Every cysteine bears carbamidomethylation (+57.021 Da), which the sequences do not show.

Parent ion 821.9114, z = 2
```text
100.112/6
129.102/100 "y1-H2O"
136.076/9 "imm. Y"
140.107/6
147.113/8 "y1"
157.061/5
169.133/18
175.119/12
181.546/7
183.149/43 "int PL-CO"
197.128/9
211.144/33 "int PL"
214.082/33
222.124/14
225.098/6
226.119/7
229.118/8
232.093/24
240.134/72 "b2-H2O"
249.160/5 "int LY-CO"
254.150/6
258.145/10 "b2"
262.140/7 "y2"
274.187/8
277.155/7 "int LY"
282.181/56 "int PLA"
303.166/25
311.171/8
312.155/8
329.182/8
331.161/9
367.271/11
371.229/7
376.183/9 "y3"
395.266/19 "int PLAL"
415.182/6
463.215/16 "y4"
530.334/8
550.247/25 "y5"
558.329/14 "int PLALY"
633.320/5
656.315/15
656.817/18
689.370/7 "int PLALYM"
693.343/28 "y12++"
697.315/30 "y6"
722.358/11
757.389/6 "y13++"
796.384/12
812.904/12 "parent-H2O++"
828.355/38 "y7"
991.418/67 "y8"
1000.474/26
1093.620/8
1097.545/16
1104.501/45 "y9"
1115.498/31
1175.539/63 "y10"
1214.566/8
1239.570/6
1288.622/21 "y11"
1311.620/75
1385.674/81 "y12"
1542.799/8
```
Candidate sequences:
* EKPLALYMFSSNDK (prob. 99%)
Chemical formula: C74H115N17O23S | Precursor error: +0.6 ppm | Explained intensity: 63% | Backbone bonds with an ion: 13 of 13 | Protein: Aldehyde dehydrogenase, dimeric NADP-preferring (ALDH3A1, P30838) | Position in protein: 359-372 | Measured neutral mass: 1641.808 Da | Residues whose order the peaks leave open: none
Further peaks fit a co-eluting peptide: SSGVPVDGFYTEEVR (2+), giving y1 175.119, b3 232.093, y2 274.187, b4 331.161, y5 633.320, y6 796.384, y8 1000.474, y9 1115.498, y10 1214.566, y11 1311.620

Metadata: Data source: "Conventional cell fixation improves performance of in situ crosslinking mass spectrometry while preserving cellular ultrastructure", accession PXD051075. Organisms in this study: Escherichia coli and Homo sapiens. Experimental condition: strain: A549; material: cells; treatment: no fixation; dose: 1 mM labeling reagent; time: 30 min labeling; medium: Ham's F-12K with 10% FBS. The proteins had been digested by trypsin. Precursors were fragmented using HCD; instrument: Orbitrap Eclipse.